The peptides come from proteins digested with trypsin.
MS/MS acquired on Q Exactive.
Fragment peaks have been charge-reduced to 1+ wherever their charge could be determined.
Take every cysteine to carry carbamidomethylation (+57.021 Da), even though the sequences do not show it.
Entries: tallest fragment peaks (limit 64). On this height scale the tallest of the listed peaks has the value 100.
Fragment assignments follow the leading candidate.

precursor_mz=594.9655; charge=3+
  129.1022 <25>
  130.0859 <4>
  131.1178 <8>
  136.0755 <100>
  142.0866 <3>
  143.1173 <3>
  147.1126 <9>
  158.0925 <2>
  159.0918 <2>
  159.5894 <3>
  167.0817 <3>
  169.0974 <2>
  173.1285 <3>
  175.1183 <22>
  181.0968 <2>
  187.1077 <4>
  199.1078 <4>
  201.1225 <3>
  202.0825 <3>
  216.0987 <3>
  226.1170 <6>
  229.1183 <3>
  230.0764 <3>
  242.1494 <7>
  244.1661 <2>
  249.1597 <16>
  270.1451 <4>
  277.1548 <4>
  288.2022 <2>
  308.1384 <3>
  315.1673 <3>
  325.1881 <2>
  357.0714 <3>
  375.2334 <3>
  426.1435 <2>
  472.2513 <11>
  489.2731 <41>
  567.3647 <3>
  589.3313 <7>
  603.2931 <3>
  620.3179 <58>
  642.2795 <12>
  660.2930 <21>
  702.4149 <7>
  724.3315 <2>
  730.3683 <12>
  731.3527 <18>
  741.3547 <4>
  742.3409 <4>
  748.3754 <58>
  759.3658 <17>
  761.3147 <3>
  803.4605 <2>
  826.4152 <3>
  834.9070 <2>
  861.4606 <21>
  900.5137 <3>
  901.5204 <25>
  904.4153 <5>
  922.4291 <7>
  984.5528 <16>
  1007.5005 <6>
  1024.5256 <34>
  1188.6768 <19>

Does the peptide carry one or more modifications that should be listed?
None to report.

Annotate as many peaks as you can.
175.1183  y1+ +R
288.2022  y2+ +L
375.2334  y3+ +S
489.2731  y4+ +N
620.3179  y5+ +M
748.3754  y6+ +Q
861.4606  y7+ +L
1024.5256  y8+ +Y
230.0764  b2+ +DN
759.3658  b7+
922.4291  b8+ +Y
158.0925  y1-NH3+
472.2513  y4-NH3+
603.2931  y5-NH3+
730.3683  y6-H2O+
731.3527  y6-NH3+
1007.5005  y8-NH3+
741.3547  b7-H2O+
742.3409  b7-NH3+
904.4153  b8-H2O+
202.0825  a2+
173.1285  int(SL-CO)
201.1225  int(SL)
242.1494  int(LQ)
249.1597  int(LY-CO)
277.1548  int(LY)
315.1673  int(NSL)
136.0755  Y immonium

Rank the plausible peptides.
DNSKNSLYLQMNSLR (almost certain)